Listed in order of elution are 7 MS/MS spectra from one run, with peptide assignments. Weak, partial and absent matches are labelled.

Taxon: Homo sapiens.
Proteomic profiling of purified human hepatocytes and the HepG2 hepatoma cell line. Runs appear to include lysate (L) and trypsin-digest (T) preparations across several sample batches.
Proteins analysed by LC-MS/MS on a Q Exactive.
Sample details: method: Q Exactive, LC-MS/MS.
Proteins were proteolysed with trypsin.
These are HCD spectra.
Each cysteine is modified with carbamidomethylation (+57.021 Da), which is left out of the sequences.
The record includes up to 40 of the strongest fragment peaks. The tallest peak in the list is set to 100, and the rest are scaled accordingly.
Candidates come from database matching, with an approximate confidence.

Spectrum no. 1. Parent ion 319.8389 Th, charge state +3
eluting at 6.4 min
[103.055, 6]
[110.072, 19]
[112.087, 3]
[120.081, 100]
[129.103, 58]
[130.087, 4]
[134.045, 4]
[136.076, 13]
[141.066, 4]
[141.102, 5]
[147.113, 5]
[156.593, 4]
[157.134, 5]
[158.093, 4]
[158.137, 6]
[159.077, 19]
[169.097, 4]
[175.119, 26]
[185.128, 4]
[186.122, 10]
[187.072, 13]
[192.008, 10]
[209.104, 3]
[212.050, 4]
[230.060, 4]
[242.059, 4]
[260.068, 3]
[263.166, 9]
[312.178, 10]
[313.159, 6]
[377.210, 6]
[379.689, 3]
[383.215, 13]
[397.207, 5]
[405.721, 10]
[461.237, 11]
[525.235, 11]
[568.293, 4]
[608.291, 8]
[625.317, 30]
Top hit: FGKGGQAHR (confidence 0.99)
Backbone bonds with an ion: 7 of 8
Protein match: Succinate dehydrogenase [ubiquinone] flavoprotein subunit, mitochondrial (SDHA, P31040)
Taxon: Homo sapiens
Order not shown by the fragments: G5-Q6
Fragment assignments:
immonium H 110.072
immonium R-NH3 112.087
immonium F 120.081
y2++ 156.593
y1-NH3 158.093
y1 175.119
int(GK) 186.122
int(AH) 209.104
y2 312.178
y6++ 313.159
y7++ 377.210
y3 383.215
y8-NH3++ 397.207
y8++ 405.721
y5 568.293
y6-NH3 608.291
y6 625.317

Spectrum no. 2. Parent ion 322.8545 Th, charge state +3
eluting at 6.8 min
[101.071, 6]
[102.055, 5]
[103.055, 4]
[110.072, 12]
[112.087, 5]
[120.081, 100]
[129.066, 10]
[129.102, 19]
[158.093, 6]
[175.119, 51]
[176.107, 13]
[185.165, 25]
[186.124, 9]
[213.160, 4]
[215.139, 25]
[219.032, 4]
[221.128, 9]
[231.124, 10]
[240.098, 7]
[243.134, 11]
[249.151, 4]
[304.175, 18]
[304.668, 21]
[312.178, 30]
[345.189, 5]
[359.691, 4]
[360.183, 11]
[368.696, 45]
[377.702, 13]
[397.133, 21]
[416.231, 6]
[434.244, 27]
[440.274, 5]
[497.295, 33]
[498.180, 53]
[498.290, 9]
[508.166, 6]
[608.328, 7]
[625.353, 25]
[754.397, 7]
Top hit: VLEQGKHR (confidence 0.99)
Backbone bonds with an ion: 7 of 7
Protein match: 3-hydroxyanthranilate 3,4-dioxygenase (HAAO, P46952)
Taxon: Homo sapiens
Order not shown by the fragments: none
Fragment assignments:
immonium Q 101.071
immonium E 102.055
immonium H 110.072
immonium R-NH3 112.087
y1-NH3 158.093
y1 175.119
a2 185.165
int(GK) 186.124
b2 213.160
int(LE-CO) 215.139
int(LE) 243.134
y4++ 249.151
y5-NH3++ 304.668
y2 312.178
y6-H2O++ 368.696
y6++ 377.702
y7++ 434.244
y3 440.274
y4 497.295
y5-NH3 608.328
y5 625.353
y6 754.397

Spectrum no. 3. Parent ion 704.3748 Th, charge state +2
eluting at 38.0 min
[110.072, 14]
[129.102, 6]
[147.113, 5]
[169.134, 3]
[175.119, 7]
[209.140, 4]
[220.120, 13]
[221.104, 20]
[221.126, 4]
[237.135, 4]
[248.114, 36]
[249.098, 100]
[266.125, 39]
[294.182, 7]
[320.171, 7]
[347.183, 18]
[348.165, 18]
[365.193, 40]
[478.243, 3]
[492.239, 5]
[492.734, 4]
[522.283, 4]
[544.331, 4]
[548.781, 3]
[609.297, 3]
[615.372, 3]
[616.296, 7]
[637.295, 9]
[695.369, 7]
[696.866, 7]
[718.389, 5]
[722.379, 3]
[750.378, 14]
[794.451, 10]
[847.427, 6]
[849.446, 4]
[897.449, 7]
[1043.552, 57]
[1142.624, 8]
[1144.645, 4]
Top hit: QHVPVESSHLFK (confidence 0.99)
Backbone bonds with an ion: 6 of 11
Protein match: Arylacetamide deacetylase (AADAC, P22760)
Taxon: Homo sapiens
Order not shown by the fragments: Q1-H2, P4-V5, S7-L10
Fragment assignments:
immonium H 110.072
y1-H2O 129.102
y1 147.113
int(HV-CO) 209.140
int(HV) 237.135
b2-H2O 248.114
b2-NH3 249.098
b2 266.125
y2 294.182
b3-H2O 347.183
b3-NH3 348.165
b3 365.193
b9-H2O++ 492.239
b9-NH3++ 492.734
y9++ 522.283
b10-H2O++ 548.781
int(PVESSH) 637.295
prec-H2O++ 695.369
y6 718.389
y7 847.427
y9 1043.552
y10 1142.624

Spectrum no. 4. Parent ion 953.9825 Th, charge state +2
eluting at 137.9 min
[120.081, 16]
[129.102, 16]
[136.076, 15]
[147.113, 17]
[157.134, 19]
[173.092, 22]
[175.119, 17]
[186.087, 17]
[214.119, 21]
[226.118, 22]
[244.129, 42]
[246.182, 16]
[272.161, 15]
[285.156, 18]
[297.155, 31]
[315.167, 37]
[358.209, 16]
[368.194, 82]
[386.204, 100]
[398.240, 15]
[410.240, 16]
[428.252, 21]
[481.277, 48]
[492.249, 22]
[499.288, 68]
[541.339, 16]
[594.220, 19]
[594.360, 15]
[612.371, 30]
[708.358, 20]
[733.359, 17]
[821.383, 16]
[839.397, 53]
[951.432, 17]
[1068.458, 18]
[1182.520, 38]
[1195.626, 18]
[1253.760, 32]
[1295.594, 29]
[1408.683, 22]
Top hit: TAAAAIILNNN(+0.98)PSYMDVK (confidence 0.55); else TAAAAIILNN(+0.98)NPSYMDVK (confidence 0.40)
Localization is not certain.
Protein match: Microsomal triglyceride transfer protein large subunit (MTTP, P55157)
Taxon: Homo sapiens
Fragment assignments (best match):
y1-H2O 129.102
immonium Y 136.076
y1 147.113
b2 173.092
int(AAA) 214.119
b3-H2O 226.118
b3 244.129
y2 246.182
int(AAAA) 285.156
b4-H2O 297.155
b4 315.167
a5 358.209
b5-H2O 368.194
b5 386.204
b6-H2O 481.277
y4 492.249
b6 499.288
int(PSYMD) 594.220
b7-H2O 594.360
b7 612.371
y7-H2O 821.383
y7 839.397
y10 1182.520
y11 1295.594
y12 1408.683

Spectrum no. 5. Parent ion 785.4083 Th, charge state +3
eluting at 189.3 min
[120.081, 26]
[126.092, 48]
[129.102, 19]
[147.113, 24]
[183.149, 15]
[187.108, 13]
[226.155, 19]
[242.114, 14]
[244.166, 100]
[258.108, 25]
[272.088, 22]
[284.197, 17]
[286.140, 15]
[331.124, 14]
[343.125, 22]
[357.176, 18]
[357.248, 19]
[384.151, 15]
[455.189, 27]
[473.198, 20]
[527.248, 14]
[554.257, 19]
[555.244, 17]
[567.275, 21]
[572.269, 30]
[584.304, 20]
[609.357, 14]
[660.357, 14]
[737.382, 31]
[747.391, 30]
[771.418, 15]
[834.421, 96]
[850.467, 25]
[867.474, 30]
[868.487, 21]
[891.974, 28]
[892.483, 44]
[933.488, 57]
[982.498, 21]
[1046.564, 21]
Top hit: VSQDAAPGSPLDK(+42.01)LVSSTSDLPK (confidence 0.95)
Backbone bonds with an ion: 11 of 22
Protein match: Hydroxymethylglutaryl-CoA synthase, mitochondrial (HMGCS2, P54868)
Taxon: Homo sapiens
Order not shown by the fragments: V1-S2, Q3-A6, P7-S9, P10-K13, T18-D20
Fragment assignments:
immonium K(ac)-NH3 126.092
y1-H2O 129.102
y1 147.113
b2 187.108
y2-H2O 226.155
int(PGS) 242.114
y2 244.166
int(DAA) 258.108
int(K(+42.01)L) 284.197
int(DK(+42.01)) 286.140
int(SQD) 331.124
y3 357.248
b6-H2O 554.257
b6-NH3 555.244
int(PGSPLD) 567.275
b6 572.269
int(PLDK(+42.01)L) 609.357
y6 660.357
y7 747.391
y14++ 771.418
y8 834.421
y17++ 891.974
y17++ M+1 892.483
y9 933.488
y10 1046.564

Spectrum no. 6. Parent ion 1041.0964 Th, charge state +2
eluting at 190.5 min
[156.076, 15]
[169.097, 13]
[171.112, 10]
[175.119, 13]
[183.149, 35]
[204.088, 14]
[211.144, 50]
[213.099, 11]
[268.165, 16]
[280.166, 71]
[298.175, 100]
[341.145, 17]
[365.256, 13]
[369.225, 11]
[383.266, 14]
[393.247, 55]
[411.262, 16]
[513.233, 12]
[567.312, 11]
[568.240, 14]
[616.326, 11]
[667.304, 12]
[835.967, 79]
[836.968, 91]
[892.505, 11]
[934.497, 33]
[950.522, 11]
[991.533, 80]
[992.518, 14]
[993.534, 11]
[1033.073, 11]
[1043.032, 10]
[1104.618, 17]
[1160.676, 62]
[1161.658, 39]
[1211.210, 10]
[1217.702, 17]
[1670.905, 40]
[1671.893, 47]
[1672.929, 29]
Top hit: PLSIPN(+0.98)QLLLGPGPSNLPPR (confidence 0.65); else PLSIPNQ(+0.98)LLLGPGPSNLPPR (confidence 0.25)
Localization is not certain.
Protein match: Alanine--glyoxylate aminotransferase (AGXT, P21549)
Taxon: Homo sapiens
Fragment assignments (best match):
int(LG) 171.112
y1 175.119
a2 183.149
b2 211.144
int(LGP) 268.165
b3-H2O 280.166
b3 298.175
int(PN(+0.98)Q) 341.145
y3 369.225
a4 383.266
b4-H2O 393.247
b4 411.262
int(PN(+0.98)QLL) 567.312
y16++ 835.967
y17++ 892.505
y10 991.533
y11 1104.618
y12 1217.702

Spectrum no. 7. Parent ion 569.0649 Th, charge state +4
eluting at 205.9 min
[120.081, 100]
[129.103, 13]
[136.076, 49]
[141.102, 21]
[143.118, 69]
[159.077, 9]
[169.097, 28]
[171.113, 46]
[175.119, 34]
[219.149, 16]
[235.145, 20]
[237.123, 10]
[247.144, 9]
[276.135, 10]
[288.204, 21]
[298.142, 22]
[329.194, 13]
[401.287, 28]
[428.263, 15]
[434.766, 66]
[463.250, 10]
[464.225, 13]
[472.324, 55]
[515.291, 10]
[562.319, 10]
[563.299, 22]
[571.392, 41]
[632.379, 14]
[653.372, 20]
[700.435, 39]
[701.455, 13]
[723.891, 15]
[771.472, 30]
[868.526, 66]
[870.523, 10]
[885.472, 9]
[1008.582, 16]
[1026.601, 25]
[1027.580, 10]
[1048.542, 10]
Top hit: AVIGMTAGATGAFVGTPAEVALIR (confidence 0.90)
Backbone bonds with an ion: 10 of 23
Protein match: Mitochondrial 2-oxoglutarate/malate carrier protein (SLC25A11, Q02978)
Taxon: Homo sapiens
Order not shown by the fragments: A1-V2, I3-V14, G15-T16
Fragment assignments:
immonium F 120.081
int(PA-CO) 141.102
a2 143.118
int(TG) 159.077
int(PA) 169.097
b2 171.113
y1 175.119
int(FV-CO) 219.149
int(FV) 247.144
int(GAF) 276.135
y2 288.204
int(PAE) 298.142
y3 401.287
y8++ 434.766
y4 472.324
y5 571.392
y6 700.435
y7 771.472
y8 868.526
y10-H2O 1008.582
y10 1026.601